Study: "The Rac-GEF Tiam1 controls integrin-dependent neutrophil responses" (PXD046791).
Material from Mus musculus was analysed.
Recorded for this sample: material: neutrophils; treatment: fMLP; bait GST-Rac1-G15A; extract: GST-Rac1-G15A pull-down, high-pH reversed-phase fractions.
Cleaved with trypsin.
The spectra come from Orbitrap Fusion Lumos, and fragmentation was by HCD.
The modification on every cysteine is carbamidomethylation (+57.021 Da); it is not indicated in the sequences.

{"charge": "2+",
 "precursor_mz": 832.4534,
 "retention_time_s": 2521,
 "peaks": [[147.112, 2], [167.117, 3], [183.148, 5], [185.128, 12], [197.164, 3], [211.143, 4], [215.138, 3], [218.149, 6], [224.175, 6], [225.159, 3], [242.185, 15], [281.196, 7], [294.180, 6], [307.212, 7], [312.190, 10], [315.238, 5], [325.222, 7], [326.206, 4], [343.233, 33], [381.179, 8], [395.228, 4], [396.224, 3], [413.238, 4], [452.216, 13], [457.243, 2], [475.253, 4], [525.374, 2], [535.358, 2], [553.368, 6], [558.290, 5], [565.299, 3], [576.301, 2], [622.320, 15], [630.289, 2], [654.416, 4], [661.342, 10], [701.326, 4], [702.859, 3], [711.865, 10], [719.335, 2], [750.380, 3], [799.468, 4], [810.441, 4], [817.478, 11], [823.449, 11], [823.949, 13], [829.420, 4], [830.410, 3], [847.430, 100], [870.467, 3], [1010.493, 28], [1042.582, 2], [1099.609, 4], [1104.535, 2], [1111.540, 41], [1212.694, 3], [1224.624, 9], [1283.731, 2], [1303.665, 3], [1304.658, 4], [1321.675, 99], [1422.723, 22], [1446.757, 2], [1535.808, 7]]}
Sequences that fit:
1. KLTPITYPQGLAM[Dioxidation]AK, probability 90%
Formula: C75H126N18O22S | Matched intensity: 92% | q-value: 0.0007 | Species: Mus musculus | Precursor neutral mass: 1662.892 Da | Order not shown by the fragments: none
Fragment matches: 147.112 y1 | 183.148 int. PI-CO | 185.128 int. LA | 211.143 int. PI | 215.138 int. LT | 218.149 y2 | 224.175 b2-H2O | 225.159 b2-NH3 | 242.185 b2 | 294.180 int. LTP-H2O | 312.190 int. LTP | 315.238 a3 | 325.222 b3-H2O | 326.206 b3-NH3 | 343.233 b3 | 381.179 y3 | 396.224 int. PQGL | 413.238 int. TPIT | 452.216 y4 | 475.253 int. PITY | 525.374 a5 | 535.358 b5-H2O | 553.368 b5 | 565.299 y5 | 622.320 y6 | 630.289 int. PQGLAM[Dioxidation] | 654.416 b6 | 661.342 y12^2 | 702.859 y13-H2O^2 | 711.865 y13^2 | 750.380 y7 | 799.468 b7-H2O | 817.478 b7 | 823.449 parent-H2O^2 | 823.949 parent-NH3^2 | 830.410 y8-NH3 | 847.430 y8 | 1010.493 y9 | 1042.582 b9 | 1099.609 b10 | 1111.540 y10 | 1212.694 b11 | 1224.624 y11 | 1283.731 b12 | 1303.665 y12-H2O | 1304.658 y12-NH3 | 1321.675 y12 | 1422.723 y13 | 1446.757 b13 | 1535.808 y14